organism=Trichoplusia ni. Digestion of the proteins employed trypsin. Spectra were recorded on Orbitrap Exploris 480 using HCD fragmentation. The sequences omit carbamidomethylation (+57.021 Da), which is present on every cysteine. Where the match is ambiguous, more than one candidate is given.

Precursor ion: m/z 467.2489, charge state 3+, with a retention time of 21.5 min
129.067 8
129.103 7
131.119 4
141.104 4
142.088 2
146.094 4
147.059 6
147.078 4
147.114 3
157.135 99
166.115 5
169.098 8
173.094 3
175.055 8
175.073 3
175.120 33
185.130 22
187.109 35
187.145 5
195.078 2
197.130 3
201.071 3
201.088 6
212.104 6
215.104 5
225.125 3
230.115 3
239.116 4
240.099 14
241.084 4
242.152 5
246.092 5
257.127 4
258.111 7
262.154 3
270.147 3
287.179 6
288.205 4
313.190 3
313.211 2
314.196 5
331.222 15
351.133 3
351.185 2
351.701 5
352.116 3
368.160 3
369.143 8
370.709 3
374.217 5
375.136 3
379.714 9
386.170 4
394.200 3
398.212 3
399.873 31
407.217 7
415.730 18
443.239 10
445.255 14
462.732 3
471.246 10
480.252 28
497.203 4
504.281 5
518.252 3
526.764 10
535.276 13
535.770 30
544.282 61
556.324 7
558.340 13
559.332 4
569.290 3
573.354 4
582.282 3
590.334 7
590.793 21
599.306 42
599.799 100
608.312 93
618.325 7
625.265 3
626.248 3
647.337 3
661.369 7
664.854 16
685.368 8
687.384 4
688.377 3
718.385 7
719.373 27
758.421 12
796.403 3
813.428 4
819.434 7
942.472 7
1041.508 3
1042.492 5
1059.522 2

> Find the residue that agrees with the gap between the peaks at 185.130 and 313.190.
The two peaks differ by 128.060; this matches glutamine (Q), residue mass 128.059.

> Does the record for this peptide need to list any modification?
None.

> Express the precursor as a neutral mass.
Using (m/z − 1.00728) × 3, the mass is 1398.725 Da.

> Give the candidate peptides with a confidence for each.
ALQQEQEIERR
Estimated probability: 99%

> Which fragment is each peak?
| m/z | ion |
|---|---|
| 175.120 | y1 |
| 331.222 | y2 |
| 166.115 | y2²⁺ |
| 573.354 | y4 |
| 287.179 | y4²⁺ |
| 351.701 | y5²⁺ |
| 415.730 | y6²⁺ |
| 480.252 | y7²⁺ |
| 544.282 | y8²⁺ |
| 608.312 | y9²⁺ |
| 664.854 | y10²⁺ |
| 185.130 | b2 |
| 313.190 | b3 |
| 313.211 | y2-H2O |
| 314.196 | y2-NH3 |
| 443.239 | y3-NH3 |
| 556.324 | y4-NH3 |
| 685.368 | y5-NH3 |
| 813.428 | y6-NH3 |
| 407.217 | y6-NH3²⁺ |
| 942.472 | y7-NH3 |
| 471.246 | y7-H2O²⁺ |
| 535.276 | y8-H2O²⁺ |
| 535.770 | y8-NH3²⁺ |
| 599.306 | y9-H2O²⁺ |
| 599.799 | y9-NH3²⁺ |
| 157.135 | a2 |
| 230.115 | internal QE-CO |
| 240.099 | internal QE-H2O |
| 242.152 | internal LQ |
| 257.127 | internal QQ |
| 258.111 | internal QE |
| 368.160 | internal QQE-H2O |
| 386.170 | internal QQE |

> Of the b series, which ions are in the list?
b2 and b3.

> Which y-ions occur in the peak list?
y1, y2, y4, y5, y6, y7, y8, y9 and y10.